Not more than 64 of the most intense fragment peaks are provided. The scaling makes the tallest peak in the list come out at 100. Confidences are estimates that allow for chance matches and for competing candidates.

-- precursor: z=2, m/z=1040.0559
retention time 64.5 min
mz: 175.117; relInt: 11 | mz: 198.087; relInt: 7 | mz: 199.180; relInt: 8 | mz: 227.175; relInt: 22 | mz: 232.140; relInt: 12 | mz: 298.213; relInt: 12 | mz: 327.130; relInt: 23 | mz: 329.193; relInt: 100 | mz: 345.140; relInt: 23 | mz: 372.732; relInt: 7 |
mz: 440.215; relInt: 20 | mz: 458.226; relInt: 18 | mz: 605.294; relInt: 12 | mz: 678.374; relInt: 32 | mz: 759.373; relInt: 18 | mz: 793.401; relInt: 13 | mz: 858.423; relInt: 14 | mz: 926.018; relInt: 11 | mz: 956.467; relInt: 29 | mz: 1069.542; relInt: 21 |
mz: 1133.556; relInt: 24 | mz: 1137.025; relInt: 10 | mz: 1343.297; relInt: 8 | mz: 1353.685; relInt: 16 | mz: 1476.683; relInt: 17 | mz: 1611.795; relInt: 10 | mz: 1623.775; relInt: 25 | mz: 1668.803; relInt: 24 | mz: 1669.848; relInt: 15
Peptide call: ILALGGNSGNIIYDWFIGR
Posterior probability: 0.99
Chemical formula: C97H147N25O26; Calculated monoisotopic mass: 2078.0949 Da; Mass error: +1.1 ppm; Intensity explained: 38%; Backbone bonds with an ion: 11 of 18; Taxon: Saccharomyces cerevisiae
Interpreted peaks:
y1	175.117
a2	199.180
b2	227.175
y2	232.140
b3	298.213
y5	678.374
y6	793.401
y7	956.467
y8	1069.542
y11	1353.685
y14	1611.795
y15	1668.803

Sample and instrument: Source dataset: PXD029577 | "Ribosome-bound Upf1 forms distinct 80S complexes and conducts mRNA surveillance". The sample was obtained from Saccharomyces cerevisiae. Sample details: method: Orbitrap Fusion Lumos, C-terminal FLAG tag dataset. Enzyme: trypsin.